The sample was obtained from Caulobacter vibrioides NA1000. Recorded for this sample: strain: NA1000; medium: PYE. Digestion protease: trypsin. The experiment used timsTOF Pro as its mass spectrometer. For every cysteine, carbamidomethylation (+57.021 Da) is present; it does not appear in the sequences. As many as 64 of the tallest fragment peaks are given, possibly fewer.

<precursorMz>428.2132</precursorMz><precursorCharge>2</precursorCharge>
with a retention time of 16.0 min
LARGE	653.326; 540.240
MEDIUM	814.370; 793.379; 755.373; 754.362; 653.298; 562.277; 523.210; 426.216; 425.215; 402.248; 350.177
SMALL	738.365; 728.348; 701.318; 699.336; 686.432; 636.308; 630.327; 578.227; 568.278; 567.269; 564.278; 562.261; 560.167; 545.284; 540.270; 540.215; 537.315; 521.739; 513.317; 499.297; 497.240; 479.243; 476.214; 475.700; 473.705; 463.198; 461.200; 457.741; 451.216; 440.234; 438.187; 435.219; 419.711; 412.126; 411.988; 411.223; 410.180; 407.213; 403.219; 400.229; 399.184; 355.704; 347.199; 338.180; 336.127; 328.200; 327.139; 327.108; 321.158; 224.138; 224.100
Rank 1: TTLDSYR
Probability: 0.98
Mods: none; Chemical formula: C36H58N10O14; Calculated mass: 854.4134 Da; Precursor error: -1.8 ppm; Explained intensity: 42%; Bonds covered: 5 of 6; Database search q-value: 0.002; Source protein: Serine protease, peptidase family S9A (CCNA_03802, A0A0H3CD87); Location: 126-132; Species: Caulobacter vibrioides; Order not shown by the fragments: Y6-R7
Ion assignments:
* 321.158 = y2-NH3
* 338.180 = y2
* 425.215 = y3
* 523.210 = y4-NH3
* 540.240 = y4
* 636.308 = y5-NH3
* 653.326 = y5
* 754.362 = y6